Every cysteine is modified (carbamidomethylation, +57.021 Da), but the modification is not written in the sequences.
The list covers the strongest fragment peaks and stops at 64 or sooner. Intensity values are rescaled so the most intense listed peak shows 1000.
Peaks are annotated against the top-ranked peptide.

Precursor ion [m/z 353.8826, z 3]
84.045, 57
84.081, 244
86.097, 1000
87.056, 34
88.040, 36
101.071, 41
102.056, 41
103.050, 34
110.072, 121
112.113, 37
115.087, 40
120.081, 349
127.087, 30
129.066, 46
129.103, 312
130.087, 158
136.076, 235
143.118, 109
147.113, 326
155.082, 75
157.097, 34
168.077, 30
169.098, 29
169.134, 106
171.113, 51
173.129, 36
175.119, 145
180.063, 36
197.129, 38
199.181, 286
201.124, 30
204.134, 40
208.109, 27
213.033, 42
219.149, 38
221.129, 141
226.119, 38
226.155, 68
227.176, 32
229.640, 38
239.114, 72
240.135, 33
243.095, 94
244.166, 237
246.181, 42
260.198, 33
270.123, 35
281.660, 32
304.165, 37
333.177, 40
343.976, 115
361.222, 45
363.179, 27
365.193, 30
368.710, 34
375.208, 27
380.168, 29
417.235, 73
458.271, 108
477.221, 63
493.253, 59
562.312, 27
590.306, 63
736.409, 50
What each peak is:
ion	m/z
immonium K-NH3	84.081
immonium L/I	86.097
immonium N	87.056
immonium H	110.072
y1-H2O	129.103
y1-NH3	130.087
y1	147.113
a2	199.181
int PGA	226.119
y2-H2O	226.155
b2	227.176
y2	244.166
int PGAH	363.179
int HNL	365.193
y7^2	368.710
int GAHN	380.168
y8^2	417.235
int PGAHN	477.221
int PGAHNL	590.306
y7	736.409
Match: IIPGAHNLPK - 0.90
Error: +2.2 ppm
Share of listed intensity explained: 54%
Bonds covered: 4 of 9
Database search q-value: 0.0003
Organism: Caenorhabditis elegans
Stretches of unproven order: G4-L8

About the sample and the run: Organisms in this study: Caenorhabditis elegans and Homo sapiens. The digestion used trypsin. Fragment spectra were generated by HCD and measured on Q Exactive HF.